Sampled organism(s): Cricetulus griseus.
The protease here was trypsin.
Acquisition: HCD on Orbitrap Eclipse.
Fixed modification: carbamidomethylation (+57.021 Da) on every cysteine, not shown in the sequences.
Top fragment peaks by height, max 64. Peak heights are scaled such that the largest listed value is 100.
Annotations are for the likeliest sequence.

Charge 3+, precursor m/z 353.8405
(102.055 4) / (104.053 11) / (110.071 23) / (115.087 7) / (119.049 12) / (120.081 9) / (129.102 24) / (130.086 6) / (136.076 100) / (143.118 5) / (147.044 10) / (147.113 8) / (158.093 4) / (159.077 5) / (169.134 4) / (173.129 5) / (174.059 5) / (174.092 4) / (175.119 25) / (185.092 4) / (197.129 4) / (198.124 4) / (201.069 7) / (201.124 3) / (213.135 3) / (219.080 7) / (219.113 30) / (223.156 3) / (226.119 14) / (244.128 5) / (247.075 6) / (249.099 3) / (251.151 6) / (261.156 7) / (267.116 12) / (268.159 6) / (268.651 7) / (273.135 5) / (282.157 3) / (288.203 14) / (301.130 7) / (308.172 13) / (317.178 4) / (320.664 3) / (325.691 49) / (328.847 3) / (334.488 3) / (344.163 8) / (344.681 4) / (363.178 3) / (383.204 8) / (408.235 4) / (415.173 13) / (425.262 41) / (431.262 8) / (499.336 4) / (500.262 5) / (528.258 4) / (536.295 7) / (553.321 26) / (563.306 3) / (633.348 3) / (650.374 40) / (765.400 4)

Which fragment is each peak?
immonium Y at 136.076, y5^2+ at 325.691, y3 at 425.262, y5 at 650.374, y4 at 553.321, y1 at 175.119, immonium H at 110.071, int(PQ) at 226.119, y2 at 288.203, a2 at 267.116, immonium M at 104.053, y6^2+ at 383.204, y4-NH3^2+ at 268.651, y4-NH3 at 536.295, int(MD-CO) at 219.080, int(HI) at 251.151, int(MD) at 247.075, int(PQ-CO) at 198.124, y1-NH3 at 158.093, y3-NH3 at 408.235, y5-NH3^2+ at 317.178, y6 at 765.400, int(PQH) at 363.178, int(HI-CO) at 223.156, y3^2+ at 213.135, y5-NH3 at 633.348

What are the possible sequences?
YMDPQHIR - confident